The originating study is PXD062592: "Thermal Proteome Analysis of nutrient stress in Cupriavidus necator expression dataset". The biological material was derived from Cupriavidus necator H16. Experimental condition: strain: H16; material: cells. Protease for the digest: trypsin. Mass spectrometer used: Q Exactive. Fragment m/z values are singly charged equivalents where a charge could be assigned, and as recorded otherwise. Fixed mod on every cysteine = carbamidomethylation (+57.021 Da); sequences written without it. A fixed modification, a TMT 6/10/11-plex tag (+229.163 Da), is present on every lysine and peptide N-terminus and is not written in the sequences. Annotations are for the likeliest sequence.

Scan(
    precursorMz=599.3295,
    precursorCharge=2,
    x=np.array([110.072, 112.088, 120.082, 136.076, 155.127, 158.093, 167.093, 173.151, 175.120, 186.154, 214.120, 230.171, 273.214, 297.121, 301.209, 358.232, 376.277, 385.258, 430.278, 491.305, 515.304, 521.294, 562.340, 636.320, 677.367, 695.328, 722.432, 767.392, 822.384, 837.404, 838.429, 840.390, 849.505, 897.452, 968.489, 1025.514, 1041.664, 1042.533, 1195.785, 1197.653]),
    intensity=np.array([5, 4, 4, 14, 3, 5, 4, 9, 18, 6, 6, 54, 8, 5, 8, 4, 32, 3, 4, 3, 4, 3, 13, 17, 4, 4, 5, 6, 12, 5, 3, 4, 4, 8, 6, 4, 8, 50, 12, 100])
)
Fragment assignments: y1+ +K 376.28; y2+ +D 491.31; y3+ +A 562.34; y4+ +D 677.37; y6+ +GY 897.45; b1+ +A 301.21; b2+ +G 358.23; b3+ +Y 521.29; b4+ +D 636.32; b6+ +AD 822.38; a1+ 273.21; precursor+ 1197.65; Y immonium 136.08; intact tag 230.17
First choice: AGYDADK
Chance of being right: 99%
Alternative assignments: none
Calculated mass: 1196.6443 Da
Taxon: Cupriavidus necator
Measured neutral mass: 1196.644 Da
Peptide ends: one end was not made by the enzyme